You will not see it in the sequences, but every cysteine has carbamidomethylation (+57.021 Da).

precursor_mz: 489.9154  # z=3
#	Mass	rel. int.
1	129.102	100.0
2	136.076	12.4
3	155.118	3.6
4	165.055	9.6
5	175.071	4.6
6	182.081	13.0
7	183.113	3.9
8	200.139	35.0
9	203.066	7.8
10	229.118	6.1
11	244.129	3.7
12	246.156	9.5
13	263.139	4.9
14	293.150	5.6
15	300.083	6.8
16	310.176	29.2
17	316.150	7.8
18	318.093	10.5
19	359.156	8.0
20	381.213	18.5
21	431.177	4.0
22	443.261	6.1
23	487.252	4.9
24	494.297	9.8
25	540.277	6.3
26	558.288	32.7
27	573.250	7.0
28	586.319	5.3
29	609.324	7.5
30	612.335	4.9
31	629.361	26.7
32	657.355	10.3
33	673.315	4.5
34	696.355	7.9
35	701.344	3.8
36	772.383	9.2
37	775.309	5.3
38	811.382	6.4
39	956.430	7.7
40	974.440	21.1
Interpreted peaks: y1 (182.08); y2 (310.18); y3 (381.21); y4 (494.30); y5 (609.32); y6 (696.36); y7 (811.38); b2 (200.14); b4 (443.26); b5 (558.29); b6 (657.36); b7 (772.38); b9 (974.44); y2-NH3 (293.15); b2-NH3 (183.11); b5-H2O (540.28); b9-H2O (956.43); a6 (629.36); int DS-CO (175.07); int DS (203.07); int DI (229.12); int KD (244.13); int DSD-H2O (300.08); int SDI (316.15); int DSD (318.09); int KDD (359.16); int DSDI (431.18); int KKDD (487.25); Imm-Y (136.08)
Sequence: AKKDDVDSDIAKY
Confidence: 98%
Elemental formula: C63H102N16O24; Error: -0.6 ppm; Protein: Calnexin (cnx-1, P34652); Protein positions: 80-92; Taxon: Caenorhabditis elegans; Residues the ladder does not order: A1-K2, K3-D4

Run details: Origin (species): Caenorhabditis elegans. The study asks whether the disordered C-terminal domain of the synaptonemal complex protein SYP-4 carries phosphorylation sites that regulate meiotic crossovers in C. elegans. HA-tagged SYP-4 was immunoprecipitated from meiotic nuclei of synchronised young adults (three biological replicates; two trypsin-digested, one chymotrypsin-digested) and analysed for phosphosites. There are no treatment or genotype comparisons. The sample: strain: syp-4::ha(ie29); gfp::cosa-1(meIs8); genotype: HA-tagged SYP-4, GFP-tagged COSA-1; material: meiotic nuclei from germline; time: young adult (48 hours after L1); medium: peptone-enriched nematode growth medium with E. coli OP50; treatment: bait: anti-HA antibody (SYP-4::HA); extract: anti-HA immunoprecipitation, in-gel digestion. Digestion protease: chymotrypsin.